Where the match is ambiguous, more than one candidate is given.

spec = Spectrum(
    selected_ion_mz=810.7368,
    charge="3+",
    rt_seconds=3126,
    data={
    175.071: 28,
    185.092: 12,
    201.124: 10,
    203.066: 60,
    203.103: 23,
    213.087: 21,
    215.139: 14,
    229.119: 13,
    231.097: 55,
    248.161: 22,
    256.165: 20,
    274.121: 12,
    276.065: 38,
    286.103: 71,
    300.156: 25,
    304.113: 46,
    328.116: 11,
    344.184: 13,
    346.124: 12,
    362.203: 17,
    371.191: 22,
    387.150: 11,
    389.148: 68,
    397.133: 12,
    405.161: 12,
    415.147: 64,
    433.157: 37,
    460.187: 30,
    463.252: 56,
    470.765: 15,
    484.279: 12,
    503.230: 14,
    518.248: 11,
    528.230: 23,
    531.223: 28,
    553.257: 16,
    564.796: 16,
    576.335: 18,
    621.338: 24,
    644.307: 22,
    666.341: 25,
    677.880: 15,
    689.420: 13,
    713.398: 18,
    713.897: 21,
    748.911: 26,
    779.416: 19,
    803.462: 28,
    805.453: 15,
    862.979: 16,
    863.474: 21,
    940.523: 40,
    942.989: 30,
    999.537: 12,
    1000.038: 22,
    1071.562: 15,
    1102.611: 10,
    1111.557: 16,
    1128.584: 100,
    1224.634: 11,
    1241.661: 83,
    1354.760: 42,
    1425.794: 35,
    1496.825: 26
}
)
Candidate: SDTELC[Carbamidomethyl]DLAAILGMHNLITNTK
Probability: 0.99
Alternative assignments: none
Elemental formula: C102H172N28O36S2
Monoisotopic mass: 2429.1930 Da
Mass error: -1.8 ppm
Matched intensity: 89%
Bonds covered: 19 of 21
From protein: Tropomodulin-3 (TMOD3, Q9NYL9)
Observed mass: 2429.189 Da
Peak labels:
248.161	y2
362.203	y3
463.252	y4
576.335	y5
689.420	y6
803.462	y7
940.523	y8
470.765	y8++
1071.562	y9
1128.584	y10
564.796	y10++
1241.661	y11
621.338	y11++
1354.760	y12
677.880	y12++
1425.794	y13
713.398	y13++
1496.825	y14
748.911	y14++
805.453	y15++
862.979	y16++
942.989	y17++
999.537	y18++
203.066	b2
304.113	b3
433.157	b4
1111.557	y10-NH3
1224.634	y11-NH3
286.103	b3-H2O
415.147	b4-H2O
528.230	b5-H2O
175.071	a2
405.161	a4
201.124	DL-CO internal
203.103	TE-CO internal
213.087	TE-H2O internal
215.139	IT internal
229.119	DL internal
231.097	TE internal
256.165	LAA internal
274.121	LC[Carbamidomethyl] internal
276.065	C[Carbamidomethyl]D internal
300.156	DLA internal
328.116	DTE-H2O internal
344.184	TEL internal
346.124	DTE internal
371.191	DLAA internal
389.148	LC[Carbamidomethyl]D internal
460.187	C[Carbamidomethyl]DLA internal
713.897	y13++ 13C
863.474	y16++ 13C
1000.038	y18++ 13C

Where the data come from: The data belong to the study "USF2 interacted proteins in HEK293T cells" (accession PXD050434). This one is from Homo sapiens. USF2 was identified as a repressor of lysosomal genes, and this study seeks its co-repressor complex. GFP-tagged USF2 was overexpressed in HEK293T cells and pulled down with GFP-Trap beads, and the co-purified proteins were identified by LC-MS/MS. Cleaved with trypsin. MS instrument: Orbitrap Exploris 240 | fragmentation: HCD.